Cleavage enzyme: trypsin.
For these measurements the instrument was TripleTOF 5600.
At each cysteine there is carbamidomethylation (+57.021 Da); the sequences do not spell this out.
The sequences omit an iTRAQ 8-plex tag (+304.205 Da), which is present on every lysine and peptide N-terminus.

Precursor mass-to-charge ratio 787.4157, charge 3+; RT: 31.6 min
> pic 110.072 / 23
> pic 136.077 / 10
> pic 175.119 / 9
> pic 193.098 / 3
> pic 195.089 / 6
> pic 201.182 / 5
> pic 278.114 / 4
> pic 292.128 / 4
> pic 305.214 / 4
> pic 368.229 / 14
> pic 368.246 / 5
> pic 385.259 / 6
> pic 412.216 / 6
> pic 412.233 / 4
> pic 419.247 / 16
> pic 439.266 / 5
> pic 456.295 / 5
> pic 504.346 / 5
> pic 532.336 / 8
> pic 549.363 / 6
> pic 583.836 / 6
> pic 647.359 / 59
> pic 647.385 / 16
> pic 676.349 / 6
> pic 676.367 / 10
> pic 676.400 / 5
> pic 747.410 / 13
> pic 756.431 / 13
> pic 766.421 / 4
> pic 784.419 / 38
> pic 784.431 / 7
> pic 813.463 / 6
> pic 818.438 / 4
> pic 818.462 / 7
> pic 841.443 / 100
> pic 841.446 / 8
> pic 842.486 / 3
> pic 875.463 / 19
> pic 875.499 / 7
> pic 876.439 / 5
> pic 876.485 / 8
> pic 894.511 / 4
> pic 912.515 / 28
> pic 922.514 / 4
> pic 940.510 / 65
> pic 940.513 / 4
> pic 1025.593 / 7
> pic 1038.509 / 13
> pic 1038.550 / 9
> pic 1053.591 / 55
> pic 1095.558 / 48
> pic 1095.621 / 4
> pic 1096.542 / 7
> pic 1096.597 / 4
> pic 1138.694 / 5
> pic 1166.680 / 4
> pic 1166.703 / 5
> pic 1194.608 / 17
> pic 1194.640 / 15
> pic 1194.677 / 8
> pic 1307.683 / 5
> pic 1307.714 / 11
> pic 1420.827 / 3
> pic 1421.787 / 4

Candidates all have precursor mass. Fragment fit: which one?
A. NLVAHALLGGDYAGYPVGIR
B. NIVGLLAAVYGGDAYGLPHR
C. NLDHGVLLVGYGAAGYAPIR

NLDHGVLLVGYGAAGYAPIR (C). The b and y ions that match come to 3 for A, 4 for B and 21 for C.

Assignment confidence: 99%
Explained peaks:
110.07 → immonium H
136.08 → immonium Y
175.12 → y(1)
195.09 → int(HG)
278.11 → int(GYG)
292.13 → int(YGA)
305.21 → tag ion
368.23 → y(3)-NH3
385.26 → y(3)
412.22 → b(5)-H2O^2
419.25 → b(1)
439.27 → y(4)-NH3
456.30 → y(4)
504.35 → a(2)
532.34 → b(2)
583.84 → b(8)^2
647.36 → b(3)
676.37 → y(6)
747.41 → y(7)
756.43 → a(4)
766.42 → b(4)-H2O
784.43 → b(4)
813.46 → a(5)
818.46 → y(8)
841.45 → b(5)
875.46 → y(9)
912.52 → a(6)
922.51 → b(6)-H2O
940.51 → b(6)
1025.59 → a(7)
1038.55 → y(10)
1053.59 → b(7)
1095.56 → y(11)
1138.69 → a(8)
1166.68 → b(8)
1194.64 → y(12)
1307.71 → y(13)
1420.83 → y(14)